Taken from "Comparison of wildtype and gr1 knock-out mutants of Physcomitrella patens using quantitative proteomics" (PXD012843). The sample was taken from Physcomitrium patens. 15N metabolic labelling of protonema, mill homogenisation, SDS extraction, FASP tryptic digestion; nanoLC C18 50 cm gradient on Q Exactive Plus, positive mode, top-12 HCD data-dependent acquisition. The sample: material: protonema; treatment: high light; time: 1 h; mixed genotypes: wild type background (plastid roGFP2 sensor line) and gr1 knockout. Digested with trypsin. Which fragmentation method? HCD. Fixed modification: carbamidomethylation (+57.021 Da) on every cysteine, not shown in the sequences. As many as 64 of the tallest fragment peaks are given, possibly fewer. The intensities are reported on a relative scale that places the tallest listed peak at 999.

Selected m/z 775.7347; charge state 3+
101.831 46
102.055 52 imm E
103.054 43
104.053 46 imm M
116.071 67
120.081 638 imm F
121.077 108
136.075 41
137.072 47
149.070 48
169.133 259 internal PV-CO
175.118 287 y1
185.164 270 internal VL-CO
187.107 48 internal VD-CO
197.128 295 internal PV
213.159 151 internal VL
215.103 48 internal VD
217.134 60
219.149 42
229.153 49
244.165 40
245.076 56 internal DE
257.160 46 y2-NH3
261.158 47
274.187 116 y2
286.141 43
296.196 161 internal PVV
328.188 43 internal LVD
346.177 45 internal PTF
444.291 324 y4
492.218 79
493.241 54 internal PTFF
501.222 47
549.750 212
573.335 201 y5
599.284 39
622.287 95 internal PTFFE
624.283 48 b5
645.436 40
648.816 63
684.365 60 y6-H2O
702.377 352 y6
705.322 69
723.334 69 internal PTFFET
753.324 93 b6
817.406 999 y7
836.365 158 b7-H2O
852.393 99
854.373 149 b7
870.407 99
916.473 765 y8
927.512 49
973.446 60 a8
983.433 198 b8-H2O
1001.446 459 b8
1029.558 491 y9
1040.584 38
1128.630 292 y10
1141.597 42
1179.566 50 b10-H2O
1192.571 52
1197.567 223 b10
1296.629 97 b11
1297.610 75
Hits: {"MPTFFETFPVVLVDEEGIVR": "98%"}
Formula: C109H165N23O31S
Precursor mass error: +2.6 ppm
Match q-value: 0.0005
Protein match: Photosystem II CP47 reaction center protein (psbB, Q6YXM8)